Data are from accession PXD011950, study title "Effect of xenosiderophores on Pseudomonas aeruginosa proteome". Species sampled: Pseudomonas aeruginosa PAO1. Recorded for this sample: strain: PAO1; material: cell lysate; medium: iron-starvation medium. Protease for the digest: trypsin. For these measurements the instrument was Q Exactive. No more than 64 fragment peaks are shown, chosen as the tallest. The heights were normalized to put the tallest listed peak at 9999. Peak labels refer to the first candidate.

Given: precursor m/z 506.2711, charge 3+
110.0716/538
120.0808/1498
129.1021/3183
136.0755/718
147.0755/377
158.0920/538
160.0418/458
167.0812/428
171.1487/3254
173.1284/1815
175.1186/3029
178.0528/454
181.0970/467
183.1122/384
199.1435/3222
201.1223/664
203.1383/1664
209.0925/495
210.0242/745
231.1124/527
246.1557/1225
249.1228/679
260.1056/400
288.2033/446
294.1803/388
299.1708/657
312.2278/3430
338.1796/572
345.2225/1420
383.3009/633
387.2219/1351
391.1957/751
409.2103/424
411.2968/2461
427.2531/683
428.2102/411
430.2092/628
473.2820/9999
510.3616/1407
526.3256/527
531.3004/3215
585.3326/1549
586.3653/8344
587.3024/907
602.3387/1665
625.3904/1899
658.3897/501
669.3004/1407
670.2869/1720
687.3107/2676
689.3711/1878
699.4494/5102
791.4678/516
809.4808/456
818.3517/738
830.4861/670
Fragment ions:
  473.2820 y4
  586.3653 y5
  699.4494 y6
  175.1186 y1
  687.3107 b6
  670.2869 b6-NH3
  669.3004 b6-H2O
  818.3517 b7
  830.4861 y7
  299.1708 int. LGQ
  430.2092 b4
  158.0920 y1-NH3
  288.2033 y2
  428.2102 int. LGQE
  260.1056 b2
Best match: QMLGQEMLIGQLR (99%)
Modified residues: none; Molecular formula: C64H113N19O19S2; Calculated mass: 1515.7902 Da; Precursor error: +0.9 ppm; Intensity explained: 43%; Species: Pseudomonas aeruginosa; Neutral mass: 1515.791 Da; Residues whose order the peaks leave open: Q1-M2, L3-G4, Q5-E6, G10-Q11